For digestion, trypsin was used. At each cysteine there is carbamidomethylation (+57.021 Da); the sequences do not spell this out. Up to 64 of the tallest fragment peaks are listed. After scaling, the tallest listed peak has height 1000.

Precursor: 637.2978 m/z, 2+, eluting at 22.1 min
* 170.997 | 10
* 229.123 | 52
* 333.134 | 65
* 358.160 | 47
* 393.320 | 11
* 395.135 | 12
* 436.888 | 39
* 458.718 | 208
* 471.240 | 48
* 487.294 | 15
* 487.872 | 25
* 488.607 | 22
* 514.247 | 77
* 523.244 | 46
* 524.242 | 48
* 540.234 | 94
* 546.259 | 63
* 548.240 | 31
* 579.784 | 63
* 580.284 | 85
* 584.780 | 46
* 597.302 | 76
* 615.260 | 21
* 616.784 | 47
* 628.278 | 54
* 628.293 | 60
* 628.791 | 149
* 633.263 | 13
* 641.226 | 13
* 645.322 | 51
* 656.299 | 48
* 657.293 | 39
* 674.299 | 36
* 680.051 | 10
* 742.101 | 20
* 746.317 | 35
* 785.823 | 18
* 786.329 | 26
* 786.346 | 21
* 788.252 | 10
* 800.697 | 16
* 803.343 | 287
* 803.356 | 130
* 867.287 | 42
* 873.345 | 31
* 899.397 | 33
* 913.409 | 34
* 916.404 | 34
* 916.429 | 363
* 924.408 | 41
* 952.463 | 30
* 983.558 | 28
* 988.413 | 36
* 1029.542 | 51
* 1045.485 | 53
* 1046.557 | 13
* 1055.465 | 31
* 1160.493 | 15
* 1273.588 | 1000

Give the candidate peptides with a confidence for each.
DLELEQY[+79.9663]KR 0.99

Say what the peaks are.
1273.59 [prec] | 916.43 [y6] | 803.34 [y5] | 458.72 [y6^2] | 628.79 [prec-NH3^2] | 580.28 [y8^2 isotope] | 579.78 [y8^2] | 628.29 [prec-H2O^2] | 1045.49 [y7] | 229.12 [b2] | 471.24 [b4] | 358.16 [b3] | 523.24 [y7^2] | 674.30 [y4] | 899.40 [y6-NH3] | 786.33 [y5-NH3]

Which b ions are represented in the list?
b2, b3 and b4.